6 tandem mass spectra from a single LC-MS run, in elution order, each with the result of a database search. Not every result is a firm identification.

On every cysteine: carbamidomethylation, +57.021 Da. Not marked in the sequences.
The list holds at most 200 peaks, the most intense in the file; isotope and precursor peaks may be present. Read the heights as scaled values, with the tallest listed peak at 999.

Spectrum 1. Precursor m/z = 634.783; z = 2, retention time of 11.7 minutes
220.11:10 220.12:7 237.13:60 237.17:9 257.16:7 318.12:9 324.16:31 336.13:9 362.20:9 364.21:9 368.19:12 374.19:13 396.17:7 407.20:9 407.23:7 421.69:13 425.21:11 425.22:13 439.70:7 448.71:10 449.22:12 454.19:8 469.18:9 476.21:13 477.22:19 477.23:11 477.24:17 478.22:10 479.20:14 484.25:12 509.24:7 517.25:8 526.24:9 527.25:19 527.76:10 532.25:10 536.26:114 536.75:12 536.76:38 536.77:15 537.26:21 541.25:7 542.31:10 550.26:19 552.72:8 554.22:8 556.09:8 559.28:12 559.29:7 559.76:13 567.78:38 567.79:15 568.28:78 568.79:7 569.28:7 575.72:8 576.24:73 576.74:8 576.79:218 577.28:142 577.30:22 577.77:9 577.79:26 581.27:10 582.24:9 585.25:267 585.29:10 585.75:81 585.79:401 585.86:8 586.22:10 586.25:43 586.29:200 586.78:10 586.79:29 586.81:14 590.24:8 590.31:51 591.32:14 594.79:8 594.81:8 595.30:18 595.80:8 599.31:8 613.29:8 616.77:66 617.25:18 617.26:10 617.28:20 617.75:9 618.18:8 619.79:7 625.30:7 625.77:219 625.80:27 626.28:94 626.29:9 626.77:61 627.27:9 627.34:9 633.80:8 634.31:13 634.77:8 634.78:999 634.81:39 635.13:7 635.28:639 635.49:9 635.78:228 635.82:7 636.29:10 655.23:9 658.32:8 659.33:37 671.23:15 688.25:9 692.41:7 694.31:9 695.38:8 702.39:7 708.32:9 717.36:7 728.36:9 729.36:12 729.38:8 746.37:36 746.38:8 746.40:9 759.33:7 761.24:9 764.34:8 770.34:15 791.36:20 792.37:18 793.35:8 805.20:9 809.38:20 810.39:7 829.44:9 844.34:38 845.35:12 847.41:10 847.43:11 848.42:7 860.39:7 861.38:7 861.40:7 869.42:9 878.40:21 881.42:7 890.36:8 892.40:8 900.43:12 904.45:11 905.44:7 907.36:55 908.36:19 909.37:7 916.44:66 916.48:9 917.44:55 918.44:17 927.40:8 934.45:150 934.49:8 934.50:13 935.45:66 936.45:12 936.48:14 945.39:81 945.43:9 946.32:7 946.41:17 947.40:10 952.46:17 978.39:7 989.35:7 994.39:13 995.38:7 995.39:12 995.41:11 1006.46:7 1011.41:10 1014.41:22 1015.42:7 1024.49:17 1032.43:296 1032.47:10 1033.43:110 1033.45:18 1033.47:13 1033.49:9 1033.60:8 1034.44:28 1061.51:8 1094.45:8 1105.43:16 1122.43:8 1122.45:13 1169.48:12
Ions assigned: y3 +SQK at 362.20 | y4 +D at 477.23 | y5 +L at 590.31 | y7 +SS[+79.9663] at 844.34 | y8 +T at 945.39 | y9 +S at 1032.43 | y10 +H at 1169.48 | y10++ at 585.25 | b2 +VH at 237.13 | b3 +S at 324.16 | b4 +T at 425.22 | b8 at 907.36 | b9 +S at 994.39 | b10 +Q at 1122.45 | y6-H3PO4 at 659.33 | y7-H3PO4 at 746.37 | y8-H3PO4 at 847.41 | y9-H3PO4 at 934.45 | y9-H2O at 1014.41 | y10-H3PO4++ at 536.26 | y10-H2O++ at 576.24 | b4-H2O at 407.20 | b6-H3PO4 at 581.27 | b8-H3PO4 at 809.38 | b9-H3PO4++ at 448.71 | b10-H3PO4 at 1024.49 | b10-NH3 at 1105.43 | b10-H2O++ at 552.72 | a10 at 1094.45 | precursor-H3PO4++ at 585.79 | precursor-H2O++ at 625.77 | precursor++ at 634.78 | y10-H3PO4++ isotope at 536.76 | y10-H2O++ isotope at 576.74 | y10++ isotope at 585.75 | y5 isotope at 591.32 | precursor-H2O++ isotope at 626.28 | precursor-H2O++ 2nd isotope at 626.77 | precursor-H2O++ 3rd isotope at 627.27 | precursor++ isotope at 635.28 | precursor++ 2nd isotope at 635.78 | precursor++ 3rd isotope at 636.29 | b8-H3PO4 isotope at 810.39 | y7 isotope at 845.35 | y8-H3PO4 isotope at 848.42 | b8 isotope at 908.36 | b8 2nd isotope at 909.37 | y9-H3PO4 isotope at 935.45 | y9-H3PO4 2nd isotope at 936.45 | b9 isotope at 995.39 | y9-H2O isotope at 1015.42 | y9 isotope at 1033.43
Candidate sequences:
1. VHSTSS[+79.9663]LDSQK, 0.80
2. VHSTS[+79.9663]SLDSQK, 0.20

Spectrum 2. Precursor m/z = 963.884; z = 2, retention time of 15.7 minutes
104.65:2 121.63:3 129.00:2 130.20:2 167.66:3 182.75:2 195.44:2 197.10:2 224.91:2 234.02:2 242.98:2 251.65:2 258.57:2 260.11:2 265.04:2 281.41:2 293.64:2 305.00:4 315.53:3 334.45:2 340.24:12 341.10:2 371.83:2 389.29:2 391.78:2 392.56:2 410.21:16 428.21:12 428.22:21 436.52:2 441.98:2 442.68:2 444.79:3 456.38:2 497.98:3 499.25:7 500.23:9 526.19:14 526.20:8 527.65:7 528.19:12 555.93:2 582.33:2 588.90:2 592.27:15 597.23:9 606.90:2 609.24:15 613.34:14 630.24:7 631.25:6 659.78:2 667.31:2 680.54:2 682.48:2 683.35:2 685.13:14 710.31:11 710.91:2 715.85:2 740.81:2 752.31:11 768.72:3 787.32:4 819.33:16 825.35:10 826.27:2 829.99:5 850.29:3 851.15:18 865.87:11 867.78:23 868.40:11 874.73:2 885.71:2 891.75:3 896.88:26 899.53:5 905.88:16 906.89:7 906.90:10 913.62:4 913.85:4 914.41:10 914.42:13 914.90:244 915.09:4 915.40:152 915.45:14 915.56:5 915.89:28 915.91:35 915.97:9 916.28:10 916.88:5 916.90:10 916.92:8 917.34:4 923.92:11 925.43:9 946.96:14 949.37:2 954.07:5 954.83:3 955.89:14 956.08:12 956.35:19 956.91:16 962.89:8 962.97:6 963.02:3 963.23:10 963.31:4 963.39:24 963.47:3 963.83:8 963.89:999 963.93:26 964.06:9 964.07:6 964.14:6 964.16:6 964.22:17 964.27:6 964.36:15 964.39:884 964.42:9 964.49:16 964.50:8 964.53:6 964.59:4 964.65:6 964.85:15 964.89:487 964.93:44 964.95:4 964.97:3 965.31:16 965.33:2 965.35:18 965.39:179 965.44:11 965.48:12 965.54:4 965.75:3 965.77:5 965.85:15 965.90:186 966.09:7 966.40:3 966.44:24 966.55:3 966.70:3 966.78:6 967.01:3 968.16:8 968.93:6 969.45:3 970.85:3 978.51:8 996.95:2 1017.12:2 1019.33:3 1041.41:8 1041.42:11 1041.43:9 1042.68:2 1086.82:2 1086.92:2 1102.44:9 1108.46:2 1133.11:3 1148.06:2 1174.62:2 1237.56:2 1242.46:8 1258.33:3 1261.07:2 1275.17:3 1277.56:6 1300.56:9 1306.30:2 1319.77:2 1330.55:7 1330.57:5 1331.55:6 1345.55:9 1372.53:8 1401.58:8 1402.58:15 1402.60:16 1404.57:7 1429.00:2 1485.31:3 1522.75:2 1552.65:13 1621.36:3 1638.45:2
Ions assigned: y4 at 526.19 | y5 +A at 597.23 | y6 +L at 710.31 | y7 +D at 825.35 | y9 +ES at 1041.41 | y14 at 1552.65 | b11 at 1102.44 | b12++ +D at 609.24 | b13 +L at 1330.55 | b14 +A at 1401.58 | y4-H3PO4 at 428.21 | y5-H3PO4 at 499.25 | b7-H2O at 630.24 | b15-H2O++ at 740.81 | precursor-H3PO4++ at 914.90 | precursor++ at 963.89 | precursor-H3PO4++ isotope at 915.40 | precursor-H3PO4++ 2nd isotope at 915.89 | b13 isotope at 1331.55
Candidate sequences:
1. GSETGSETHESDLAPS[+79.9663]DK, 0.90

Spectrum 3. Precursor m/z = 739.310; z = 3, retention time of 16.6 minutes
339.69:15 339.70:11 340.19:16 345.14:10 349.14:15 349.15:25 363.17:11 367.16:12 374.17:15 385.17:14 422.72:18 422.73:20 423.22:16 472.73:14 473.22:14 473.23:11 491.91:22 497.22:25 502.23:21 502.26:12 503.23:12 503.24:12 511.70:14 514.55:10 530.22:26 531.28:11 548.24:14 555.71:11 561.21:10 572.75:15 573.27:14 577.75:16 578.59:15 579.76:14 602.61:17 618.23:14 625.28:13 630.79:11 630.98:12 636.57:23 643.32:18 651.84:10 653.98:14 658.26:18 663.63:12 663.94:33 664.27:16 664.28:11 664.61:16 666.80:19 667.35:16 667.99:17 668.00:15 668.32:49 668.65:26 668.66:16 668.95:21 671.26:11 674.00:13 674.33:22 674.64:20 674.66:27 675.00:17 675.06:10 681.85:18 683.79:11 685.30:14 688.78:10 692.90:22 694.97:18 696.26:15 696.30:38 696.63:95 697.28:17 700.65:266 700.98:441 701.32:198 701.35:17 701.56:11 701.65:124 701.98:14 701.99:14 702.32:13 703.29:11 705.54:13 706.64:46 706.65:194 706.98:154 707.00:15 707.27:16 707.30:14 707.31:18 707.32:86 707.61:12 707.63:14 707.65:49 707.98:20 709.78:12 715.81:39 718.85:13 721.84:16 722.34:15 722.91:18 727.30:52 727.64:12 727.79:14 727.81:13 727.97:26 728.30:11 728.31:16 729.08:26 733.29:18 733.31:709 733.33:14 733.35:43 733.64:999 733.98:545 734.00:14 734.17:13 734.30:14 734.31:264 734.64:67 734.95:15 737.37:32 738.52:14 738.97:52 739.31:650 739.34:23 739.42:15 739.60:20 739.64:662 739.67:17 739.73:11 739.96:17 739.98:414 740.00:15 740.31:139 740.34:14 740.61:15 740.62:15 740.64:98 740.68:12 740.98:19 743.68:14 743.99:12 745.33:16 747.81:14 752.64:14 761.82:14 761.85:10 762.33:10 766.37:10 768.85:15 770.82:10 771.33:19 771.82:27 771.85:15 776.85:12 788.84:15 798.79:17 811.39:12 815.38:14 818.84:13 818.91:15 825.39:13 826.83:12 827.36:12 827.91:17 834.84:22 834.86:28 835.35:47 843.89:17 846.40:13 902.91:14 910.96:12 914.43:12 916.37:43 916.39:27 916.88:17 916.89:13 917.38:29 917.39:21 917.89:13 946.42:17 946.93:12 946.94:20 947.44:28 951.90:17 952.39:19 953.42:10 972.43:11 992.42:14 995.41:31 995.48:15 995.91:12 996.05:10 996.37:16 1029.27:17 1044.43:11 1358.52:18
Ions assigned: y5++ at 339.69 | y10++ at 683.79 | y11++ +S at 727.30 | y12++ +S at 770.82 | y13++ +Q at 834.84 | y14++ +Y at 916.39 | y15++ +A at 951.90 | y16++ +S at 995.41 | y17+++ +P at 696.30 | b4 at 385.17 | b5 +Y at 548.24 | y6-H2O at 827.36 | y7-H3PO4++ at 422.72 | y12-H3PO4++ at 721.84 | y12-H2O++ at 761.82 | y15-H3PO4++ at 902.91 | y16-H3PO4++ at 946.42 | b4-H2O at 367.16 | b5-H2O at 530.22 | b7-H2O at 745.33 | b17-H3PO4++ at 972.43 | precursor-H3PO4+++ at 706.65 | precursor-H2O+++ at 733.31 | precursor+++ at 739.31 | y7-H3PO4++ isotope at 423.22 | y17+++ isotope at 696.63 | precursor-H3PO4+++ isotope at 706.98 | y11++ isotope at 727.81 | y11++ 2nd isotope at 728.31 | precursor-H2O+++ isotope at 733.64 | precursor-H2O+++ 2nd isotope at 733.98 | y12-H2O++ isotope at 762.33 | y14++ isotope at 916.89 | y14++ 2nd isotope at 917.39 | y14++ 3rd isotope at 917.89 | y16++ isotope at 995.91
Candidate sequences:
1. EPSAYQSSTRS[+79.9663]PS[+79.9663]PYSRR, 0.50
2. EPSAYQSS[+79.9663]TRSPS[+79.9663]PYSRR, 0.10
3. EPSAYQSSTRS[+79.9663]PSPYS[+79.9663]RR, 0.05
4. another sequence or form, 0.35

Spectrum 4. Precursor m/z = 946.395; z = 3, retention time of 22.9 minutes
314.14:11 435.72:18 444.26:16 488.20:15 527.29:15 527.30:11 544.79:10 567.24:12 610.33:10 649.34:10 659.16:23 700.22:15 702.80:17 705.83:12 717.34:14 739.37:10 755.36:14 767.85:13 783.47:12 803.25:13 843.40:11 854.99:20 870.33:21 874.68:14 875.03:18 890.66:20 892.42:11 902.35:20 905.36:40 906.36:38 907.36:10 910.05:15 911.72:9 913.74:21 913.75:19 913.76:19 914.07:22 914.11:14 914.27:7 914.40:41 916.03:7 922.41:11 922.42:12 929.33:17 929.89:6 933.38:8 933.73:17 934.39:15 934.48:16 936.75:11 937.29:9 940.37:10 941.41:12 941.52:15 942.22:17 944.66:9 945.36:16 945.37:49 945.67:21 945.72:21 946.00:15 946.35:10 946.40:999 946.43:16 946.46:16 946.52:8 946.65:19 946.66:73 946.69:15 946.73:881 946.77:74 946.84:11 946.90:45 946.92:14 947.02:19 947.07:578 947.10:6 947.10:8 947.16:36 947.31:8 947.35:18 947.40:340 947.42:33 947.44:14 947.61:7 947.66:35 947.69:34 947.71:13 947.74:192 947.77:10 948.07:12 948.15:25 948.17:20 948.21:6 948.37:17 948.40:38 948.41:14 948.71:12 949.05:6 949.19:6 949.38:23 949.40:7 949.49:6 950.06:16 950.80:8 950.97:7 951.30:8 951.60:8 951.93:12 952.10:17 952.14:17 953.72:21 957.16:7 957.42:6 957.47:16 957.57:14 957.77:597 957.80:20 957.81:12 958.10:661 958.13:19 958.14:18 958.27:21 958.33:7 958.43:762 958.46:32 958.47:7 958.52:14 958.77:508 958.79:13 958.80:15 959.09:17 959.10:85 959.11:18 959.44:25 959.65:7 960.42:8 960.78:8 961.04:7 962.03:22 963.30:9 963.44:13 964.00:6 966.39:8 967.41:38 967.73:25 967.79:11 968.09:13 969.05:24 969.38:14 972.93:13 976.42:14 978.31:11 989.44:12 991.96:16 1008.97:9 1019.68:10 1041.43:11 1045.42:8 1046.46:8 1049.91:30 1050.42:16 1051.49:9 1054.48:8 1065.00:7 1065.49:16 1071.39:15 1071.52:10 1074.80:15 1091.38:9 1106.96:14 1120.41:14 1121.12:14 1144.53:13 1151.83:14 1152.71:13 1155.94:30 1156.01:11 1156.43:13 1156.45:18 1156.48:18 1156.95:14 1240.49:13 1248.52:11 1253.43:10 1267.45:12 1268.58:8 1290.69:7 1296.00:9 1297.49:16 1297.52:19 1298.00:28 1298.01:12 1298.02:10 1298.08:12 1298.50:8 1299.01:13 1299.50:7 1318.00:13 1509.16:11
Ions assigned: y5 at 527.29 | y7 +PD at 739.37 | y10 +EGE at 1054.48 | b4 at 488.20 | b19++ at 1049.91 | b21++ +PD at 1155.94 | b24++ +PAD at 1297.52 | b21-H3PO4++ at 1106.96 | b24-H3PO4++ at 1248.52 | precursor-H3PO4+++ at 913.74 | precursor+++ at 946.40 | precursor-H3PO4+++ isotope at 914.07 | precursor-H3PO4+++ 2nd isotope at 914.40 | b19++ isotope at 1050.42 | b21++ isotope at 1156.45 | b21++ 2nd isotope at 1156.95 | b24++ isotope at 1298.01 | b24++ isotope at 1298.02
Candidate sequences:
1. DKEDSDELEEGRGGVS[+79.9663]EGEPDPADPK, 0.55
2. another sequence or form, 0.45

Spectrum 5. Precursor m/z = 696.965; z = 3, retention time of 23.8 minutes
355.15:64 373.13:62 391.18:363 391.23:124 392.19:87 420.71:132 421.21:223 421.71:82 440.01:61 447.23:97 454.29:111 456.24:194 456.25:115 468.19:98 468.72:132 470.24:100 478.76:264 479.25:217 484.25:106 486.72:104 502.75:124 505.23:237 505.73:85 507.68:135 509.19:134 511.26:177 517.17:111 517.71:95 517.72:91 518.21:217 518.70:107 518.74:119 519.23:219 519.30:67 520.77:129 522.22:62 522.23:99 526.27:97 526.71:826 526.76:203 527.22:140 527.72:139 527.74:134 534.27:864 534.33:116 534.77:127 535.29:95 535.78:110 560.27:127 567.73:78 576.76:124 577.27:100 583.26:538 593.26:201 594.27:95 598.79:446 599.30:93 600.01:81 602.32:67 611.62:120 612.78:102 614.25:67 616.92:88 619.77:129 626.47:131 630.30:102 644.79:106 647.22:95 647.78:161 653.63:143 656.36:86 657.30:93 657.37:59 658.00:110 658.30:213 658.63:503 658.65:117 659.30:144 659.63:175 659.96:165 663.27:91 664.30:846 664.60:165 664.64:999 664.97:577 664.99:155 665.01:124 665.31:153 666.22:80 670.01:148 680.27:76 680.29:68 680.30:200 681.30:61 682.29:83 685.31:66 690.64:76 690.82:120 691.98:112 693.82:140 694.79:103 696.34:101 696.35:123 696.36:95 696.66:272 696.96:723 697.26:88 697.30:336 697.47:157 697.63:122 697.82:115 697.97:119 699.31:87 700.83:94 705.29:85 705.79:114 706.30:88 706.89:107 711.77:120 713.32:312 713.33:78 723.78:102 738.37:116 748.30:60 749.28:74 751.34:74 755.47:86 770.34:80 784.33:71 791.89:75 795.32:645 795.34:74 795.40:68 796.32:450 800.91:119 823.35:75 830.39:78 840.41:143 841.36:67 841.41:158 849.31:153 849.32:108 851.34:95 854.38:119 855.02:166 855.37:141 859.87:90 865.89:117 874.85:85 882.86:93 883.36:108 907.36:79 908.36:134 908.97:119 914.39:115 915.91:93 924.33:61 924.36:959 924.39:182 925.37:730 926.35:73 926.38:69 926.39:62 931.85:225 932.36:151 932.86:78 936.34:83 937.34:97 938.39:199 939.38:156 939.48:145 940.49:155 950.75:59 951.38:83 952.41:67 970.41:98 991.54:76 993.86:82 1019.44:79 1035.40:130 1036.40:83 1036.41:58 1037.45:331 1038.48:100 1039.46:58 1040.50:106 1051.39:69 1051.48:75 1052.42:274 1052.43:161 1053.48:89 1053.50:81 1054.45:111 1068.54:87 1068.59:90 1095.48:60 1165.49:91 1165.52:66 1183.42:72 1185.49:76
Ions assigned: y3 +EDK at 391.18 | y4 +M at 522.23 | y5 +A at 593.26 | y6 +S at 680.30 | y7 +D at 795.32 | y8 +E at 924.36 | y9 +Q at 1052.42 | y9++ at 526.71 | y16++ at 931.85 | b6 at 656.36 | b7 +S[+79.9663] at 823.35 | b8 +D at 938.39 | b9 +V at 1037.45 | b9++ at 519.23 | b10 +Q at 1165.52 | b10++ at 583.26 | b11++ +E at 647.78 | b12++ +D at 705.29 | b14++ +SA at 784.33 | b16++ +ME at 914.39 | y6-NH3 at 663.27 | y9-NH3 at 1035.40 | y9-H2O++ at 517.71 | y9-NH3++ at 518.21 | y10-NH3++ at 567.73 | y16-H3PO4++ at 882.86 | b8-H3PO4 at 840.41 | b8-H3PO4++ at 420.71 | b9-H3PO4 at 939.48 | b9-H2O at 1019.44 | b9-H3PO4++ at 470.24 | b10-H3PO4++ at 534.27 | b11-H3PO4++ at 598.79 | precursor-H3PO4+++ at 664.30 | precursor+++ at 696.96 | internal-QED at 373.13 | y3 isotope at 392.19 | y9++ isotope at 527.22 | y9++ 2nd isotope at 527.72 | b10-H3PO4++ isotope at 534.77 | b11-H3PO4++ isotope at 599.30 | b6 isotope at 657.37 | precursor-H3PO4+++ isotope at 664.64 | precursor-H3PO4+++ 2nd isotope at 664.97 | precursor-H3PO4+++ 3rd isotope at 665.31 | y6 isotope at 681.30 | precursor+++ isotope at 697.30 | precursor+++ 2nd isotope at 697.63 | precursor+++ 3rd isotope at 697.97 | b12++ isotope at 705.79 | b12++ 2nd isotope at 706.30 | y7 isotope at 796.32 | y16-H3PO4++ isotope at 883.36 | y8 isotope at 925.37 | y8 2nd isotope at 926.38 | y16++ isotope at 932.36 | y16++ 2nd isotope at 932.86 | b9-H3PO4 isotope at 940.49 | y9-NH3 isotope at 1036.40 | y9-NH3 isotope at 1036.41
Candidate sequences:
1. LIKDDAS[+79.9663]DVQEDSAMEDK, 0.99

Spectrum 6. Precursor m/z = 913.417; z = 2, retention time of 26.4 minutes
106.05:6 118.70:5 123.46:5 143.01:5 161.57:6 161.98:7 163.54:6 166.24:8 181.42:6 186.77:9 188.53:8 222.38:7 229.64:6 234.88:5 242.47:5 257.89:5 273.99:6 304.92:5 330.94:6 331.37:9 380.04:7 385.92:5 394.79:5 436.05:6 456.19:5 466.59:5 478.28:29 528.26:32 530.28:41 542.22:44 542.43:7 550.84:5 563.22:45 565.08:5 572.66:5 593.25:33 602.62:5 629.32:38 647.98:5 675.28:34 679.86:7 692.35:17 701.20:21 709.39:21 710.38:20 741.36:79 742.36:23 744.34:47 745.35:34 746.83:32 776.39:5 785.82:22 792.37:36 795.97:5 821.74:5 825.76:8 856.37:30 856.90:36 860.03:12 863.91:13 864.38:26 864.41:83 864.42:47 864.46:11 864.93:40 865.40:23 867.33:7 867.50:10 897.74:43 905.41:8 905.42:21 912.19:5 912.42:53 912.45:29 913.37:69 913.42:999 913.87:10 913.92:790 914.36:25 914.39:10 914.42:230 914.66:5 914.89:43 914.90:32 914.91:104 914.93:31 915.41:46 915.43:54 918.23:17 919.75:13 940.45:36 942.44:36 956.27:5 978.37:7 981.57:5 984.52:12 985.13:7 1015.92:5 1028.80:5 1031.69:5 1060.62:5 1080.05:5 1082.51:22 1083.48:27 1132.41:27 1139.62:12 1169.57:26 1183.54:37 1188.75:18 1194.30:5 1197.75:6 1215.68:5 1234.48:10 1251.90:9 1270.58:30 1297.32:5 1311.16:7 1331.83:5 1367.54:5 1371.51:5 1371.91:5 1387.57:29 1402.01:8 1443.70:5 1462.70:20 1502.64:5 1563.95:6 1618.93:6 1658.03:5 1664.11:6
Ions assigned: y4 at 542.22 | y10 at 1183.54 | y11 +S at 1270.58 | b7 at 744.34 | b9 +PT at 942.44 | b11 +AR at 1169.57 | y9-H3PO4 at 984.52 | y13-H2O at 1462.70 | precursor-H3PO4++ at 864.42 | precursor++ at 913.42 | b7 isotope at 745.35 | precursor-H3PO4++ isotope at 864.93 | precursor++ isotope at 913.92 | precursor++ 2nd isotope at 914.42
Candidate sequences:
1. DETPLSTPTARDS[+79.9663]LDK, 0.85
2. another sequence or form, 0.15

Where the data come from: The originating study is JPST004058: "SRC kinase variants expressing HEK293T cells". Sample origin: Homo sapiens. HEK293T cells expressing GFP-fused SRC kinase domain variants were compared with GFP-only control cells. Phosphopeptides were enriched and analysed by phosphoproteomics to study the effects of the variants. Experimental condition: strain: HEK293T; material: cell lysate; extract: TiO2 phosphopeptide enrichment; genotype: GFP only (control). Protease: trypsin.